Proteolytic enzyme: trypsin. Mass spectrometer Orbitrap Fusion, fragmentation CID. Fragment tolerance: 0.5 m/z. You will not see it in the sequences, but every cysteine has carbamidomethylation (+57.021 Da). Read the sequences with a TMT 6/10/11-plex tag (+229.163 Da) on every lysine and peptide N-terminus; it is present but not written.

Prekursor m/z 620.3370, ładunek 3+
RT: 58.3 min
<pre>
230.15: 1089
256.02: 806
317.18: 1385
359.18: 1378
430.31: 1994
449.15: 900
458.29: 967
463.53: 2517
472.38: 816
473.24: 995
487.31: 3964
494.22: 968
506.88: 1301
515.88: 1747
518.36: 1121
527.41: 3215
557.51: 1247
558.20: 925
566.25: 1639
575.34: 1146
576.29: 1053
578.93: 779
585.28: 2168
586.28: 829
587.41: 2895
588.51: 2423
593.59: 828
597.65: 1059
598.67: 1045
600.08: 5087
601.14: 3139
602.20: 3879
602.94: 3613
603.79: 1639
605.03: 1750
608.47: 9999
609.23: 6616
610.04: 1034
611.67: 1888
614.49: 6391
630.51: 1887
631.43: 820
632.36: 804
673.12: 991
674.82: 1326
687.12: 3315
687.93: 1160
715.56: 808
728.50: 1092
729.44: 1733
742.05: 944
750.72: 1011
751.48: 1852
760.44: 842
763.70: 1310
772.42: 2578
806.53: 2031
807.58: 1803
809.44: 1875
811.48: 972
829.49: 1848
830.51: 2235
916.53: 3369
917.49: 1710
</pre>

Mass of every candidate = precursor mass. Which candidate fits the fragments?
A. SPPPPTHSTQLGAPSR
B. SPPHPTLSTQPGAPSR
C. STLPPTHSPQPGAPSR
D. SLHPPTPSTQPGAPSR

SPPPPTHSTQLGAPSR, choice A.

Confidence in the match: 99%
Peak labels: 317.18: b1, 359.18: y3, 430.31: y4, 472.38: b7++, 487.31: y5, 515.88: b8++, 527.41: y10++, 557.51: b9-H2O++, 566.25: b9++, 608.47: b4, 614.49: p-H2O+++, 630.51: b10++, 674.82: y13++, 687.12: b11++, 715.56: b12++, 728.50: y7, 806.53: b6, 829.49: y8, 916.53: y9, 917.49: y9 iso1